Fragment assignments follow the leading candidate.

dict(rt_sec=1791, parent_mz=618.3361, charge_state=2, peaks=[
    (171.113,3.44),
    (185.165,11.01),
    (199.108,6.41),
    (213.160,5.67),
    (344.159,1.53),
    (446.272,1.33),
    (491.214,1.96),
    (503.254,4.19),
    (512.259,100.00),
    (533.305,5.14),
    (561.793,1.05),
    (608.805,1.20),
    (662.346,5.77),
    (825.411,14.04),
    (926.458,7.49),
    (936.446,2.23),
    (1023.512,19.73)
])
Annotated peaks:
mz,ion
446.272,y4+
533.305,y5+ +S
662.346,y6+ +E
825.411,y7+ +Y
926.458,y8+ +T
1023.512,y9+ +P
512.259,y9++
561.793,y10++ +V
213.160,b2+ +LV
503.254,y9-H2O++
185.165,a2+
171.113,internal PT-CO
199.108,internal PT
491.214,internal PTYE
Leading candidate: LVPTYESASIR, probability 99%
Mods: none
Chemical formula: C55H90N14O18
Mass error: +1.5 ppm

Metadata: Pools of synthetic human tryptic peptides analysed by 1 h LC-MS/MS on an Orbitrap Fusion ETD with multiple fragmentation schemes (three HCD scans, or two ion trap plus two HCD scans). Sample conditions: run type: standard. MS/MS fragmentation: HCD. These are synthetic peptides, not a digest.